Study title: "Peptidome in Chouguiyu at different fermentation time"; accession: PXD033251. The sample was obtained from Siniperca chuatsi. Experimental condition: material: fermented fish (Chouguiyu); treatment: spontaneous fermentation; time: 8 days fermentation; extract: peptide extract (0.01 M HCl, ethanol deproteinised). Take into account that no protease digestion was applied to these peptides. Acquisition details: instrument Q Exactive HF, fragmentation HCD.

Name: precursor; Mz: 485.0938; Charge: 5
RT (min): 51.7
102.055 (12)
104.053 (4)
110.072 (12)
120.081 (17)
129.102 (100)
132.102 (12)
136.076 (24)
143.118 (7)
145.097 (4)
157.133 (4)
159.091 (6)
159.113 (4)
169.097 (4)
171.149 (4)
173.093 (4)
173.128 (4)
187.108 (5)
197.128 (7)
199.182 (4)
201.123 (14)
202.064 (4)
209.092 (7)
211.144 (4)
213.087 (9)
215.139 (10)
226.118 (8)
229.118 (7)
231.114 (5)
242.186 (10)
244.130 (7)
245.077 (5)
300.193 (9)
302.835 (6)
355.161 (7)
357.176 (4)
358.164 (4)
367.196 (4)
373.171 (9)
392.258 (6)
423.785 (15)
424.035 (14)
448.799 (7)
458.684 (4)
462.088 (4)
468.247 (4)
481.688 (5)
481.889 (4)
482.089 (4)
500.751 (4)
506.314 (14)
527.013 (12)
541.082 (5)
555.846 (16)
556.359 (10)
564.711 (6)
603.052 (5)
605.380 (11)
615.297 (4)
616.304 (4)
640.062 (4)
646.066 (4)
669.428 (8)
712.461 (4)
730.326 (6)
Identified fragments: y1 +L 132.102, y3 +PA 300.193, y8^2 392.258, y9^2 +L 448.799, y10^2 +D 506.314, y11^2 +V 555.846, y12^2 +V 605.380, y13^2 +K 669.428, y15^3 +KI 527.013, y16^3 +L 564.711, y17^3 +D 603.052, y18^3 +E 646.066, y21^5 +KEI 462.088, b2 +DK 244.130, b3 +E 373.171, b5 +IE 615.297, b6 +D 730.326, b2-H2O 226.118, b3-H2O 355.161, b4-H2O 468.247, parent-NH3^5 481.688, int. DLAG 357.176, imm. E 102.055, parent-NH3^5 iso1 481.889, parent-NH3^5 iso2 482.089
Best candidate: DKEIEDLKIKVVDLAGVKKPAL 0.99
Modifications: none
Formula: C110H193N27O33
Monoisotopic mass: 2420.4254 Da
Mass error: +3.0 ppm
Share of listed intensity explained: 34%
Backbone bonds with an ion: 15 of 21
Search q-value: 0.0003